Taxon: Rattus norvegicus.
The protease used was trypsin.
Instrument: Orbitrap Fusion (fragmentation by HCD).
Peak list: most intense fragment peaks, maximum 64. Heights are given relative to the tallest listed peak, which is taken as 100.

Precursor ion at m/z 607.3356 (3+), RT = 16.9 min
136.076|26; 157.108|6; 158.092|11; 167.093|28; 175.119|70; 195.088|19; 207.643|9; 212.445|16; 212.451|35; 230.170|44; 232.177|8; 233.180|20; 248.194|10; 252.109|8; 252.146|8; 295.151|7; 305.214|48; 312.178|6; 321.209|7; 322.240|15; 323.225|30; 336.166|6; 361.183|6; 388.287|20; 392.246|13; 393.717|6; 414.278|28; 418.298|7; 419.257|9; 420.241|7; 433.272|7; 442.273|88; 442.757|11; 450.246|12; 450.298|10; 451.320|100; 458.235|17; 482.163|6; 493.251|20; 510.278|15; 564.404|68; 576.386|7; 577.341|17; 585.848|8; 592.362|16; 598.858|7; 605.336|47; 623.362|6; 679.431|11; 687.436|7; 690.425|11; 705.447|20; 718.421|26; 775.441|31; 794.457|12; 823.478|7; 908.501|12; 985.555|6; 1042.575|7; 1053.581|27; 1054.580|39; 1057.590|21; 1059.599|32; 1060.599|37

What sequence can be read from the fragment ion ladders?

A precursor at m/z 607.3356 with charge 3+ means a neutral mass of 1818.985 Da.

Take water plus a proton (19.018) as the start and read the y series from the C-terminus:
y1 451.320: +432.302 = K(+304.21)
y2 564.404: +113.084 = L/I
y3 679.431: +115.027 = D
y4 794.457: +115.026 = D
y5 908.501: +114.044 = N
What remains between the final y ion and the whole peptide (MH+)? 911.49 = a gap, left open

b series, read from the N-terminus, starting from a proton (1.007):
b1 442.273: +441.266 = H with the terminal +304.21
b2 605.336: +163.063 = Y
b3 718.421: +113.085 = L/I
b4 775.441: +57.020 = G

Given the precursor mass, the b ion at 775.441 and the y ion at 908.501 break bonds that are 137.06 apart: H

Calculated mass 1818.987 Da; matched peptide (tmtpro)-HYLGHNDDIK(tmtpro). Telling L from I takes more than these masses.

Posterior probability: 99%
Peaks accounted for: 451.320: y1, 564.404: y2, 679.431: y3, 794.457: y4, 908.501: y5, 442.273: b1, 605.336: b2, 718.421: b3, 775.441: b4, 414.278: a1, 577.341: a2, 690.425: a3, 482.163: internal HNDD, 136.076: imm Y, 305.214: intact tag